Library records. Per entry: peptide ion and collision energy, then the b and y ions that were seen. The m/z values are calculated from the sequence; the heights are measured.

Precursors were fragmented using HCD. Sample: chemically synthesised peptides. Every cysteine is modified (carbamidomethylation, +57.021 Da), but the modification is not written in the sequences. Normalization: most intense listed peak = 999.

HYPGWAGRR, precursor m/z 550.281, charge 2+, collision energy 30
175.119	292	y1
301.130	926	b2
400.220	401	y7^2
481.751	231	y8^2
702.379	25	y6
799.432	999	y7
925.443	91	b8
962.495	30	y8

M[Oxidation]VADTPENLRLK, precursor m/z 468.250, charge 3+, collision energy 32
147.113	106	y1
247.111	138	b2
260.197	59	y2
265.195	22	y4^2
318.148	88	b3
322.216	61	y5^2
386.737	26	y6^2
416.298	150	y3
433.175	51	b4
435.264	999	y7^2
485.788	310	y8^2
529.382	206	y4
534.223	90	b5
543.301	92	y9^2
578.820	200	y10^2
628.354	31	y11^2
643.425	601	y5
772.468	289	y6
869.520	539	y7
970.568	53	y8
1085.595	30	y9
1156.632	7	y10

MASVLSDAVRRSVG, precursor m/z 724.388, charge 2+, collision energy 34
175.108	27	y2
290.117	267	b3
372.727	999	y7^2
389.185	114	b4
418.241	96	y4
430.241	123	y8^2
473.757	36	y9^2
530.299	70	y10^2
579.833	118	y11^2
593.822	49	b11^2
744.448	211	y7
946.506	98	y9
1059.591	96	y10

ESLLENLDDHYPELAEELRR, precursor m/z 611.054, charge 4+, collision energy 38
175.119	416	y1
217.082	169	b2
222.656	109	y3^2
287.177	95	y4^2
330.166	47	b3
351.698	31	y5^2
387.217	52	y6^2
443.759	237	y7^2
471.581	120	y11^3
509.923	143	y12^3
548.266	150	y13^3
556.807	999	y9^2
573.347	57	y4
585.960	202	y14^3
623.974	251	y15^3
638.338	624	y10^2
666.989	166	y16^3
702.389	83	y5
704.683	86	y17^3
706.868	819	y11^2
764.381	478	y12^2
771.389	48	y19^3
773.426	100	y6
821.895	478	y13^2
878.437	231	y14^2
886.510	55	y7
935.458	183	y15^2
999.979	102	y16^2
1056.521	62	y17^2
1112.606	163	y9

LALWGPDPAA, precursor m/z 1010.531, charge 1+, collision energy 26
185.128	29	b2
258.145	712	y3
298.213	148	b3
373.172	62	y4
470.225	628	y5
484.292	119	b4
527.246	999	y6
541.313	177	b5
638.366	26	b6
713.325	727	y7
753.393	225	b7
826.409	222	y8
850.446	27	b8
921.483	187	b9

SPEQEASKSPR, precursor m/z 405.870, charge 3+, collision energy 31
175.119	219	y1
185.092	333	b2
272.172	159	y2
287.669	97	y5^2
323.188	263	y6^2
359.204	857	y3
387.709	253	y7^2
451.738	393	y8^2
487.299	377	y4
516.259	999	y9^2
564.786	665	y10^2
574.331	326	y5
645.368	367	y6
774.410	469	y7
902.469	187	y8

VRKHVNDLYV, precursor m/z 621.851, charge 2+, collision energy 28
281.150	241	y2
425.238	180	b7^2
481.780	734	b8^2
521.331	71	b4
563.312	999	b9^2
572.317	80	y9^2
620.399	66	b5
734.442	57	b6
849.469	167	b7
962.553	222	b8

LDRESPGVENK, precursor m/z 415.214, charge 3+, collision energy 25
147.113	67	y1
229.118	28	b2
245.137	69	y4^2
257.635	38	b4^2
261.156	180	y2
301.151	162	b5^2
322.174	936	y6^2
349.677	102	b6^2
365.690	41	y7^2
378.188	112	b7^2
390.198	224	y3
427.722	62	b8^2
489.267	203	y4
508.262	110	y9^2
514.262	72	b4
546.288	759	y5
549.265	33	b10^2
565.775	647	y10^2
601.294	999	b5
643.341	357	y6
755.368	273	b7

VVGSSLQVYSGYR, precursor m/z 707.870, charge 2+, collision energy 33
175.119	311	y1
199.144	307	b2
256.166	130	b3
338.182	38	y2
343.198	43	b4
395.204	72	y3
482.236	176	y4
608.801	43	y11^2
645.299	471	y5
744.367	362	y6
872.426	606	y7
985.510	228	y8
1020.536	180	b10
1072.542	274	y9
1159.574	116	y10
1216.596	999	y11
1315.664	75	y12

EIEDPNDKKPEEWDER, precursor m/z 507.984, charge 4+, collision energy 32
175.119	95	y1
243.134	49	b2
304.162	498	y2
419.188	69	y3
480.707	104	y7^2
482.560	26	y11^3
514.911	999	y12^3
544.754	56	y8^2
553.253	180	y13^3
596.267	84	y14^3
605.268	100	y4
608.801	65	y9^2
666.315	94	y10^2
723.336	163	y11^2
734.310	104	y5
771.863	181	y12^2
863.353	41	y6
960.406	241	y7
1088.501	26	y8

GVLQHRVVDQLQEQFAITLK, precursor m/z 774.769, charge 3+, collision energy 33
147.113	415	y1
157.097	251	b2
260.197	247	y2
270.181	167	b3
346.204	181	b6^2
361.245	646	y3
395.738	223	b7^2
445.272	160	b8^2
474.329	217	y4
502.785	764	b9^2
535.299	94	b5
545.366	236	y5
566.815	999	b10^2
623.357	370	b11^2
687.386	351	b12^2
691.400	125	b6
692.434	309	y6
717.385	77	y12^2
751.907	333	b13^2
815.937	456	b14^2
820.493	273	y7
894.504	73	y15^2
924.989	182	b16^2
949.535	535	y8
963.034	237	y16^2
1004.564	440	b9
1027.063	131	y17^2
1032.055	76	b18^2
1077.594	386	y9
1083.605	108	y18^2
1132.622	241	b10
1190.678	97	y10
1245.706	208	b11
1318.737	70	y11
1433.763	82	y12